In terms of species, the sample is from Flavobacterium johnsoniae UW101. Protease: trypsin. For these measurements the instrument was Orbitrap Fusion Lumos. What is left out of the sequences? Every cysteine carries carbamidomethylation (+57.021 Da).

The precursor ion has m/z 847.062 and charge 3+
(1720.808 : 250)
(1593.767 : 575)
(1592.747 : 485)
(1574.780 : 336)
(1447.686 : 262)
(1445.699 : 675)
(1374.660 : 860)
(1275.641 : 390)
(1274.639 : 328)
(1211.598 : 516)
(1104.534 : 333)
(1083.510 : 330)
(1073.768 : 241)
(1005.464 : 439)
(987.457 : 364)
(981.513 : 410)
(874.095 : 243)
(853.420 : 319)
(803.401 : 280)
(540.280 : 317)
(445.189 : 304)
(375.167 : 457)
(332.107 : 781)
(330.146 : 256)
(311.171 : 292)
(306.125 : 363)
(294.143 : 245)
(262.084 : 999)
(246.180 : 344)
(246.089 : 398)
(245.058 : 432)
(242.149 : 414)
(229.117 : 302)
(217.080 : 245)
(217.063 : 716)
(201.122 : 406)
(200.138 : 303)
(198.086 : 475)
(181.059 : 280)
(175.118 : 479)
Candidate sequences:
1. M(+15.99)NIDTDLQFAYTEGIRDYMVK - 0.99
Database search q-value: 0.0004
Source protein: Fructose-bisphosphate aldolase (Fjoh_1463, A5FJW7)
Protein's organism: Flavobacterium johnsoniae
Residues the ladder does not order: M1-N2, D4-L7, T12-E13, G14-D17, Y18-M19, V20-K21
Labelled peaks: 262.084: b2 | 1374.660: y11 | 332.107: internal DTD | 1445.699: y12 | 1211.598: y10 | 1592.747: y13 | 198.086: b2-64 | 375.167: b3 | 245.058: b2-17 | 981.513: y8 | 246.180: y2 | 540.280: y4 | 445.189: internal IDTD | 311.171: b3-64 | 1720.808: y14